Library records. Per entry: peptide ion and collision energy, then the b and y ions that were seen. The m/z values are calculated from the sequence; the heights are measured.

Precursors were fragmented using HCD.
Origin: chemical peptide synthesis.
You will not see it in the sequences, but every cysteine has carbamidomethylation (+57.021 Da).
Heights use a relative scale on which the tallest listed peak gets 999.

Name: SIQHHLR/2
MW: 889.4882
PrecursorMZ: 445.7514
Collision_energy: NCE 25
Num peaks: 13
175.119 219 y1
201.123 266 b2
281.664 135 y4^2
288.203 201 y2
329.182 138 b3
345.693 442 y5^2
402.235 196 y6^2
425.262 506 y3
466.241 137 b4
562.321 919 y4
603.300 124 b5
690.379 999 y5
716.384 89 b6

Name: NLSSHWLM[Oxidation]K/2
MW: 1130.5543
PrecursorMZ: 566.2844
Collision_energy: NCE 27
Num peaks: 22
147.113 153 y1
228.134 593 b2
294.148 184 y2
297.159 38 y4^2
315.166 87 b3
365.689 43 y5^2
402.198 9 b4
407.232 112 y3
409.205 48 y6^2
419.714 11 b7^2
452.721 482 y7^2
493.232 25 b8^2
509.263 282 y8^2
539.257 88 b5
593.312 213 y4
725.337 91 b6
730.370 145 y5
817.403 253 y6
838.421 118 b7
904.435 999 y7
985.456 101 b8
1017.519 19 y8

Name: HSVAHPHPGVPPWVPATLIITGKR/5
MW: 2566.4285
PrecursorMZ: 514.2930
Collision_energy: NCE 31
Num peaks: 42
175.119 61 y1
225.098 43 b2
231.145 12 y4^2
287.687 7 y5^2
303.214 13 y2
307.488 9 b9^3
324.167 12 b3
340.510 33 b10^3
344.229 12 y6^2
357.229 304 y10^3
360.235 61 y3
372.861 86 b11^3
383.691 41 b7^2
395.204 19 b4
400.771 18 y7^2
405.212 11 b12^3
451.295 95 y8^2
452.278 20 y12^3
460.728 69 b9^2
461.283 170 y4
467.239 16 b13^3
486.814 57 y9^2
500.262 12 b14^3
510.262 999 b10^2
516.980 36 y14^3
532.263 65 b5
535.340 851 y10^2
558.789 157 b11^2
574.367 233 y5
584.874 65 y11^2
607.315 88 b12^2
629.315 10 b6
687.451 151 y6
700.355 268 b13^2
726.440 15 y13^2
749.889 39 b14^2
766.374 61 b7
800.535 67 y7
901.583 114 y8
972.620 50 y9
1019.517 128 b10
1069.673 41 y10